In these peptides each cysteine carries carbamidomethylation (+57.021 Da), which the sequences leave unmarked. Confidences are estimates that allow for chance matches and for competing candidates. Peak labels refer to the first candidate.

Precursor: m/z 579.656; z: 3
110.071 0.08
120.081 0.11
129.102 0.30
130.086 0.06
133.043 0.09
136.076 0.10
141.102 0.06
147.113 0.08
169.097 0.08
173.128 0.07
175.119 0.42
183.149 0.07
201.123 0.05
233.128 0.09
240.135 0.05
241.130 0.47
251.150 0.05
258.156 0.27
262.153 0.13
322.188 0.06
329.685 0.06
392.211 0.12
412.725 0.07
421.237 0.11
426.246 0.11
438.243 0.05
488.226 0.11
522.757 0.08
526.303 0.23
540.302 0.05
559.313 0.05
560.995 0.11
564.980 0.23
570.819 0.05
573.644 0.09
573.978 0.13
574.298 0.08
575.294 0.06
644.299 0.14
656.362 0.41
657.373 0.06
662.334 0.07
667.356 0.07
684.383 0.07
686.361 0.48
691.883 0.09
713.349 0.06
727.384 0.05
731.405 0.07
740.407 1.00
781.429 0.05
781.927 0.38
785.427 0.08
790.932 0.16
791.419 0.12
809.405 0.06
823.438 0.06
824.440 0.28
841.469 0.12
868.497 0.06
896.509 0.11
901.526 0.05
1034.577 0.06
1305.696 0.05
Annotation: imm Y (136.076); PA-28 internal (141.102); PA internal (169.097); y1 (175.119); b2-17 (241.130); b2 (258.156); b5^2+ (262.153); b7^2+ (392.211); y7-17^2+ (412.725); y7^2+ (421.237); b4 (426.246); y9^2+ (526.303); precursor-17^3+ (573.978); y11^2+ (656.362); PNIRAD internal (667.356); b6 (686.361); y12^2+ (691.883); y6-17 (727.384); y13-18^2+ (731.405); y13^2+ (740.407); b14^2+ (781.927); y7-17 (824.440); y7 (841.469); y9-17 (1034.577)
Proposed sequence: TRPAPYPLPNIRADR [99%]
Modifications: none; Molecular formula: C77H125N25O21; Explained intensity: 61%; Residues the ladder does not order: T1-R2, P9-D14

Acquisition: Conditions of this sample: run type: standard. Fragmentation used: HCD. Sample: chemically synthesised peptides.